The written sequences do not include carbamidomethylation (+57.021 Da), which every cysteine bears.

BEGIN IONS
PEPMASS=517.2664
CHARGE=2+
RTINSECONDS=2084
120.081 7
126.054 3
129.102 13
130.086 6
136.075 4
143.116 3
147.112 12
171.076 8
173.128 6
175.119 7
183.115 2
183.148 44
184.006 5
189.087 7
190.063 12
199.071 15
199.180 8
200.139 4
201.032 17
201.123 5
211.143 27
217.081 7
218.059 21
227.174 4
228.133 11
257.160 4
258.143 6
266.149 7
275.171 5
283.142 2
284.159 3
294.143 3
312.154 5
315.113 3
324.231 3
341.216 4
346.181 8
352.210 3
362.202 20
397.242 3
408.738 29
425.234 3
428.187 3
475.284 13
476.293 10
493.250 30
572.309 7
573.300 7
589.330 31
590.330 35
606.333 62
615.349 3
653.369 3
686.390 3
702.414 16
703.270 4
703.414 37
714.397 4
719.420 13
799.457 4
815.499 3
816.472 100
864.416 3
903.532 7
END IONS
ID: GCPIIFGNR
Estimated confidence: very strong
Other candidates: -
Molecular formula: C45H72N14O12S; Theoretical neutral mass: 1032.5175 Da; Matched intensity: 38%; From protein: Importin N-terminal domain-containing protein (imb-3, Q9N5V3); Position in protein: 152-160; Organism: Caenorhabditis elegans; Observed mass: 1032.518 Da
Ion assignments:
816.472	y_7
606.333	y_5
493.250	y_4
408.738	y_7²⁺
218.059	b_2
719.420	y_6
190.063	a_2
346.181	y_3
175.119	y_1
120.081	imm(F)
315.113	b_3

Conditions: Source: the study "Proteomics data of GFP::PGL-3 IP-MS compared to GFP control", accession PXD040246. The sample under study is from Caenorhabditis elegans. The sample: material: embryos; treatment: heat stress (26 °C); extract: GFP-Trap immunoprecipitation. Enzyme: trypsin. Instrument: Orbitrap Exploris 480, HCD.